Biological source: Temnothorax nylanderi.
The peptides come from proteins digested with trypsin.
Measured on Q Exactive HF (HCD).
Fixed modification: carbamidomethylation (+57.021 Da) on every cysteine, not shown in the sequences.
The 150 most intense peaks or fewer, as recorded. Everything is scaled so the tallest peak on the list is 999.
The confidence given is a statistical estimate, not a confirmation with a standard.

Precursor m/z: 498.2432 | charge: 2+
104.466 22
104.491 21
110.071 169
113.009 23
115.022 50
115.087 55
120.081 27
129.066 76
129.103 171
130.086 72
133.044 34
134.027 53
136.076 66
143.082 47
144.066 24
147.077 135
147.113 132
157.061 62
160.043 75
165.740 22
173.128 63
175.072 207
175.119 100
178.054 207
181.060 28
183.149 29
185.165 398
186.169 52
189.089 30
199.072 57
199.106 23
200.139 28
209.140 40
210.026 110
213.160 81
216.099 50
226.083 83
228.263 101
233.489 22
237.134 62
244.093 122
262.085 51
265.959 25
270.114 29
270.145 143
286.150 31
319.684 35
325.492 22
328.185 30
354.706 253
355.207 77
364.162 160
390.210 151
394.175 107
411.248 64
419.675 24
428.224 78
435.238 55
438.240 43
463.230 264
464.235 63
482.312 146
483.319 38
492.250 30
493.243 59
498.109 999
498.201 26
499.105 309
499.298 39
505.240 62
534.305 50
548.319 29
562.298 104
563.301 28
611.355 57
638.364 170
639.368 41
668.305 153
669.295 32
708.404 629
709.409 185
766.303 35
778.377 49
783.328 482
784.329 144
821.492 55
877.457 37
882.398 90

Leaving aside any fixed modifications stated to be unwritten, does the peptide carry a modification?
No modification to report.

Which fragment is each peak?
ion	m/z
y1	175.119
y3	390.210
y4	505.240
y5	668.305
y6	783.328
y7	882.398
b2	213.160
b3	328.185
y2-NH3	286.150
y6-NH3	766.303
a2	185.165
Y immonium	136.076
a2 isotope	186.169
y6 isotope	784.329

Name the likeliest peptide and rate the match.
LVDYDSQR (99%)

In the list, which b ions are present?
b2 and b3.

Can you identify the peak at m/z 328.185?
That peak, m/z 328.185, is b3: the first 3 residues (LVD), charge 1+.

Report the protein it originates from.
Myc box-dependent-interacting protein 1 isoform X1 (LOC112454857, A0A6J1PSH8, Temnothorax curvispinosus), residues 142 to 149; it is shared, with other genes numbering 1.

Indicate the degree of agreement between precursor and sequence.
With a calculated m/z of 498.2433, the error comes to -0.1 ppm.